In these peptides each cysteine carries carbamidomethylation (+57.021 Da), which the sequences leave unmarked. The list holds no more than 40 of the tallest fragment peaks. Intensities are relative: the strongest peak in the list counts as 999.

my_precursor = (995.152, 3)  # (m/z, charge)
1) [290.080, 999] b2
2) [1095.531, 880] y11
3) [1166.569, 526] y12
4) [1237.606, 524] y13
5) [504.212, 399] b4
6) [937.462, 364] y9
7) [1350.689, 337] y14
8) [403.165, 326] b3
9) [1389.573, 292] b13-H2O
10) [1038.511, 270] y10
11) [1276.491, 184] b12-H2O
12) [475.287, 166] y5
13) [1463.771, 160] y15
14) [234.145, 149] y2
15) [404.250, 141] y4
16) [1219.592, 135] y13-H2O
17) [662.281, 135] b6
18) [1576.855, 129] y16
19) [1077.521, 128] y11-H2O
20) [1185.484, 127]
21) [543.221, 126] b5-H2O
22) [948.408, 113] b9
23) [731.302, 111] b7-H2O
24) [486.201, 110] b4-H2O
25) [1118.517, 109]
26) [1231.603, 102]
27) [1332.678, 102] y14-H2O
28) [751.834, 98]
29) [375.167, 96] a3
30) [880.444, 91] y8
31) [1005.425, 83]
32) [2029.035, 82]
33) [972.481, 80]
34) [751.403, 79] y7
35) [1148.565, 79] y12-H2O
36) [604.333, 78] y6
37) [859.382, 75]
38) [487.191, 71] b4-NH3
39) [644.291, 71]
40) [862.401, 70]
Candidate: [+27.9949]-NM[+15.9949]ITGTSQADCAILIIAAGTGEFEAGISK
Est. probability: 0.90
Modified residues: formylation on the N-terminus and oxidation on M2
Chemical formula: C126H207N33O46S2
Share of listed intensity explained: 89%
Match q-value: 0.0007
Taxon: Sordaria macrospora
Measured neutral mass: 2982.434 Da
Order not fixed by the main ion series: N1-M2, G5-T6, S7-A9, D10-I13, G26-I27, S28-K29

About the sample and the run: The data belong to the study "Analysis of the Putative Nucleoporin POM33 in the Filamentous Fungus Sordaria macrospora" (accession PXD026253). Derived from Sordaria macrospora. Recorded for this sample: material: mycelium; medium: biomalt maize medium (BMM), liquid; time: 3 days growth; extract: anti-TagRFP-T pulldown, in-gel tryptic digest. Peptides were produced with trypsin as the protease. Spectra from Q Exactive HF. Peaks come from MaxQuant's processed lists, in which most multiply charged fragments are given as 1+.